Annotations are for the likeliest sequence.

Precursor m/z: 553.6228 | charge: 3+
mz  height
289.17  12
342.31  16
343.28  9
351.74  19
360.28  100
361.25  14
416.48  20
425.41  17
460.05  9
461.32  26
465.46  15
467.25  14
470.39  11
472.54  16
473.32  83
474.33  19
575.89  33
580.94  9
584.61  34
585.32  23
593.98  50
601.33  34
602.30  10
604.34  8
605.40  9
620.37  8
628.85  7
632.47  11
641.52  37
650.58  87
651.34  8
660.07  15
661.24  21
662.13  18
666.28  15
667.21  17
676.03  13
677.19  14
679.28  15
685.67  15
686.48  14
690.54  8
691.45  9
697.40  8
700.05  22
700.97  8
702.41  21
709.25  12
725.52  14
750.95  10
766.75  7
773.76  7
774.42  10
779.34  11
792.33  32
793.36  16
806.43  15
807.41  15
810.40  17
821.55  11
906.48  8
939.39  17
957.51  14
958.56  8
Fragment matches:
  360.28 y3
  650.58 b11 2+
  473.32 y4
  593.98 b10 2+
  641.52 b11-H2O 2+
  601.33 y5
  702.41 y6
  474.33 y4 isotope
  351.74 y6 2+
  425.41 y7 2+
  810.40 b7
  361.25 y3 isotope
  957.51 b8
  467.25 b4
  289.17 y2
  470.39 b8-H2O 2+
  602.30 y5 isotope
  958.56 b8 isotope
  697.40 b6
Putative peptide: ELSHTEIFTQIANR
How sure: 0.99
Close rivals: none found
Modified residues: none | Calculated mass: 1657.8424 Da | Error: +2.5 ppm | Explained intensity: 47% | Cleavages seen: 8 of 13 | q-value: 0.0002 | Species: Bdellovibrio bacteriovorus | Observed mass: 1657.847 Da | Stretches of unproven order: E1-H4, T5-E6, N13-R14

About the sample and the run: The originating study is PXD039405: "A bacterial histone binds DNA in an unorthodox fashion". Sample conditions: organism: Bdellovibrio bacteriovorus; material: cells; extract: sucrose gradient top fraction (soluble cytosolic proteins); method: LTQ Orbitrap Velos, CID, 120 min stepped gradient. Proteolysis: trypsin. Tandem mass spectra were obtained by CID. Fragment tolerance: 0.5 m/z.